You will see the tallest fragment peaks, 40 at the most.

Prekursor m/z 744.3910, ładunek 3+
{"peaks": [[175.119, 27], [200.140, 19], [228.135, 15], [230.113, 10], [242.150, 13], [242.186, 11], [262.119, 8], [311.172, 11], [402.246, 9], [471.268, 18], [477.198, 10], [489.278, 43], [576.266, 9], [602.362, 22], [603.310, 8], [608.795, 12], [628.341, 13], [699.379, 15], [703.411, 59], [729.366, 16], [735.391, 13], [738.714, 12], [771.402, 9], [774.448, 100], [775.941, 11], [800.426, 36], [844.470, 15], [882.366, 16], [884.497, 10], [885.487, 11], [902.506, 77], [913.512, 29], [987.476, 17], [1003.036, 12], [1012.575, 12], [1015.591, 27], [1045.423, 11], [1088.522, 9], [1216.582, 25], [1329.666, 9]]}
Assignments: y1 = 175.12, internal KA = 200.14, internal NL = 228.14, internal TQ = 230.11, internal QL = 242.15, b2 = 242.19, y3 = 402.25, y4-H2O = 471.27, y4 = 489.28, y5 = 602.36, b11++ = 608.80, y6 = 703.41, b13++ = 729.37, precursor-NH3+++ = 738.71, b7 = 771.40, y7 = 774.45, y8-H2O = 884.50, y8-NH3 = 885.49, y8 = 902.51, b9 = 987.48, y9 = 1015.59, b10 = 1088.52, b11 = 1216.58, b12 = 1329.67
Candidate sequences:
1. LKAQNSESETQLQATISNLR, confident, 99%
Mods: none; Calculated mass: 2230.1553 Da; Precursor mass error: -1.9 ppm; Backbone bonds with an ion: 12 of 19; Organism: Drosophila melanogaster; Neutral mass: 2230.151 Da

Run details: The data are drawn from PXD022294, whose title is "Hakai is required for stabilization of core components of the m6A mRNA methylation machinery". The sample originates from Drosophila melanogaster. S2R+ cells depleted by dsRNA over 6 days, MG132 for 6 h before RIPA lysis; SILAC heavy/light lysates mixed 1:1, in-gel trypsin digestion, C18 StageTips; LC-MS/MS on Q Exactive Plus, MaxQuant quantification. Recorded for this sample: strain: S2R+; material: cells; genotype: control knockdown (lacZ dsRNA). Proteins were digested with trypsin. Fragment spectra were generated by HCD and measured on Q Exactive Plus.